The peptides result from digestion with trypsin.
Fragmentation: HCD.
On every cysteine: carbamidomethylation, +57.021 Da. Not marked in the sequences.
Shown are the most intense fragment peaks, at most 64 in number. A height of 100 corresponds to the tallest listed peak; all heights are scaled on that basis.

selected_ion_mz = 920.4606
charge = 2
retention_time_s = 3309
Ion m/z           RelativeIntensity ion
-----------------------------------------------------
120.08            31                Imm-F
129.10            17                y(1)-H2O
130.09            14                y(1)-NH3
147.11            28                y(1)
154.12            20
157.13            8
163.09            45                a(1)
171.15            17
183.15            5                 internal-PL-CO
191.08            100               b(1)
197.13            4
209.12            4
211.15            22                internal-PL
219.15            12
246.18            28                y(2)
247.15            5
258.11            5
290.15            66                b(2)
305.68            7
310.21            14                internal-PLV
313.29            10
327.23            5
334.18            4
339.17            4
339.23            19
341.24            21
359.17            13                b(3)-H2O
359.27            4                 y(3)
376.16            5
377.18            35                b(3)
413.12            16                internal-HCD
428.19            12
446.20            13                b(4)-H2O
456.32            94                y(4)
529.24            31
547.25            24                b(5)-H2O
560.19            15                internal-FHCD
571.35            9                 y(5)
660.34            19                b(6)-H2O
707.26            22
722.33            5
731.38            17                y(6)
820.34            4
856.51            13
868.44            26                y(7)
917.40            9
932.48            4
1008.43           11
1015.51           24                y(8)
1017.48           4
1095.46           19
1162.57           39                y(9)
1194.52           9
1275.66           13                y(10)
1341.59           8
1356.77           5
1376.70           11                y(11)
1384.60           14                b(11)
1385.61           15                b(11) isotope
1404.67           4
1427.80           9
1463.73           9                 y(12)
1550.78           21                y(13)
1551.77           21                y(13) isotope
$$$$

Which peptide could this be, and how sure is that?
(+43.01)-FVSSTIFFHCDPLVK
Confidence: 90%
Alternatives: none close

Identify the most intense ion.
What appears at m/z 191.08 is b(1), namely the first residue (F), charge 1+.

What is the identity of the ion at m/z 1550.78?
m/z 1550.78 is y(13): the last 13 residues (SSTIFFHCDPLVK), charge 1+.